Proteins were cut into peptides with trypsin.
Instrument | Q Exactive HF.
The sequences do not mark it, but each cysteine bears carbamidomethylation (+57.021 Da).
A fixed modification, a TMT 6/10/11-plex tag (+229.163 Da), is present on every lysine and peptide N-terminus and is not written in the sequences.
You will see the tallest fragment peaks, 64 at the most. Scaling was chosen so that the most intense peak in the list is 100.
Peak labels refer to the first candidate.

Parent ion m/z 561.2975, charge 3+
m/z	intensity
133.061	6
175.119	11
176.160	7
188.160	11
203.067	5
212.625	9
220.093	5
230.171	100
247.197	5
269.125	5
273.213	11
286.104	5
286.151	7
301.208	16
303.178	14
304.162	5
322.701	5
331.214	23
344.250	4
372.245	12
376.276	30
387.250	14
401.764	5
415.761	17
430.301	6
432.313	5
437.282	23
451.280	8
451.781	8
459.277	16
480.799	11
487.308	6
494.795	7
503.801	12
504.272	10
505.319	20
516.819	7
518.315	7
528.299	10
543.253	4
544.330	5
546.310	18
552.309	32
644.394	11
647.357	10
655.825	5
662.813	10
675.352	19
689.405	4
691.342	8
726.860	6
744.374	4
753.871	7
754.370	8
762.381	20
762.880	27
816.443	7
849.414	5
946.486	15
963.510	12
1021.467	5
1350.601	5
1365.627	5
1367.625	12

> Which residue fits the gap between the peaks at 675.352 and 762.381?
It works out to 87.029, which fits serine (S) (residue mass 87.032).

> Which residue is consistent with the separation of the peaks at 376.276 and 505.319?
The spacing comes out at 129.043. That corresponds to glutamate (E), residue mass 129.043.

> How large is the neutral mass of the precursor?
The value is 1680.871 Da, the product of (m/z − 1.00728) and 3.

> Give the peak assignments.
y1 at 376.28, y2 at 505.32, y3²⁺ at 331.21, y7²⁺ at 504.27, y10²⁺ at 655.83, y11²⁺ at 691.34, b1 at 301.21, b2 at 372.25, b3 at 459.28, b4 at 546.31, b5 at 675.35, b6 at 762.38, b7 at 849.41, b9 at 1021.47, y2-H2O at 487.31, y3-NH3 at 644.39, y3-NH3²⁺ at 322.70, y5-NH3 at 816.44, b4-H2O at 528.30, b6-H2O at 744.37, a1 at 273.21, a2 at 344.25, a4 at 518.32, a5 at 647.36, whole tag at 230.17

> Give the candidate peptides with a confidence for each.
{"AASSESSGDREK": "very high, 99%"}

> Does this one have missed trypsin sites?
No cut occurred after R10, so the count is 1.

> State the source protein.
Splicing factor 3B subunit 2 (Sf3b2, Q3UJB0), residues 324 to 335.

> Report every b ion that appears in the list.
b1, b2, b3, b4, b5, b6, b7 and b9.

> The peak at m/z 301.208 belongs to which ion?
What appears at m/z 301.208 is b1, namely the first residue (A), charge 1+.